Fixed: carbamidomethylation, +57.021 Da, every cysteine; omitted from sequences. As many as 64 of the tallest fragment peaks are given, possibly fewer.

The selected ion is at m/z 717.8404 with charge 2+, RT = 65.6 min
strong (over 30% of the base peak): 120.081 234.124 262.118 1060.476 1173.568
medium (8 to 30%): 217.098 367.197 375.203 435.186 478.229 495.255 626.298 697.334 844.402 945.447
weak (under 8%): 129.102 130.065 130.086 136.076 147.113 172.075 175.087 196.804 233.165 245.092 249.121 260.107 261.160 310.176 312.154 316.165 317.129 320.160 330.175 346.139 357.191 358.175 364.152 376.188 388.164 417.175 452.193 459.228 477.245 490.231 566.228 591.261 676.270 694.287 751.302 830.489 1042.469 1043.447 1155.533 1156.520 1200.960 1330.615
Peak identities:
* 147.11 = y1 +K
* 310.18 = y2 +Y
* 367.20 = y3 +G
* 495.26 = y4 +Q
* 626.30 = y5 +M
* 697.33 = y6 +A
* 844.40 = y7 +F
* 945.45 = y8 +T
* 1060.48 = y9 +D
* 1173.57 = y10 +I
* 262.12 = b2 +NF
* 375.20 = b3 +I
* 490.23 = b4 +D
* 129.10 = y1-H2O
* 130.09 = y1-NH3
* 477.25 = y4-H2O
* 478.23 = y4-NH3
* 1042.47 = y9-H2O
* 1043.45 = y9-NH3
* 245.09 = b2-NH3
* 357.19 = b3-H2O
* 358.18 = b3-NH3
* 234.12 = a2
* 233.17 = int(FI-CO)
* 249.12 = int(TF)
* 260.11 = int(MQ)
* 261.16 = int(FI)
* 317.13 = int(MQG)
* 320.16 = int(TFA)
* 346.14 = int(DTF-H2O)
* 364.15 = int(DTF)
* 376.19 = int(FID)
* 388.16 = int(AMQG)
* 435.19 = int(DTFA)
* 120.08 = imm. F
* 136.08 = imm. Y
Assignment: NFIDTFAMQGYK (99%)
Modifications: none; Precursor error: +0.9 ppm; Explained intensity: 87%; Bond coverage: 10 of 11; Protein: Carboxypeptidase (SMACR_06613, A0A8S8ZLP6); Taxon: Sordaria macrospora; Observed mass: 1433.666 Da

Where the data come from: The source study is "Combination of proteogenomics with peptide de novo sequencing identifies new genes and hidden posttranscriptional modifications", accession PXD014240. Origin (species): Sordaria macrospora. Conditions of this sample: strain: R19027 (wild type); genotype: wild type; genome: PRJNA391581; material: mycelium; time: 7 days; medium: BMM liquid medium; method: trypsin digestion, pH 8. Cleavage enzyme: trypsin.